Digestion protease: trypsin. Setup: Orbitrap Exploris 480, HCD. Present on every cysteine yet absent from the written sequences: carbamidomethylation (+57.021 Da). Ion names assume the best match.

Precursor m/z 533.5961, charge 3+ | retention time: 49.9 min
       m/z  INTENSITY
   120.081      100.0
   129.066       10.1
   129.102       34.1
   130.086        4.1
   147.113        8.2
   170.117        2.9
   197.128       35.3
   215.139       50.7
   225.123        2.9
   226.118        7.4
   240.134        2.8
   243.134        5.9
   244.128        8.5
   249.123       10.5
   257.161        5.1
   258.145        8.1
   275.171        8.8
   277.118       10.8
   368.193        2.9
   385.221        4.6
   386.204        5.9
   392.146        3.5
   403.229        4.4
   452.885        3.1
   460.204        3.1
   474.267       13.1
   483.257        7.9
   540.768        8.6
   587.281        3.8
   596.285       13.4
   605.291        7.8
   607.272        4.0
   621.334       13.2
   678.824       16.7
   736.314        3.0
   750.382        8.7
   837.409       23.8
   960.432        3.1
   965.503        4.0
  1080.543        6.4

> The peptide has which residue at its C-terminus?
Residue: lysine (K).

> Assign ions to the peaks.
147.113 y1 +K | 275.171 y2 +Q | 403.229 y3 +Q | 474.267 y4 +A | 621.334 y5 +F | 750.382 y6 +E | 837.409 y7 +S | 965.503 y8 +K | 483.257 y8^2+ | 540.768 y9^2+ +D | 605.291 y10^2+ +E | 678.824 y11^2+ +F | 452.885 y11^3+ | 243.134 b2 +EI | 129.102 y1-18 | 130.086 y1-17 | 257.161 y2-18 | 258.145 y2-17 | 385.221 y3-18 | 386.204 y3-17 | 596.285 y10-18^2+ | 225.123 b2-18 | 960.432 b8-18 | 215.139 a2 | 244.128 internal DK | 249.123 internal FE-28 | 277.118 internal FE | 392.146 internal FED | 460.204 internal EDKS | 120.081 imm F

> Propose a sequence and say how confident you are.
1. EIFEDKSEFAQQK: 0.99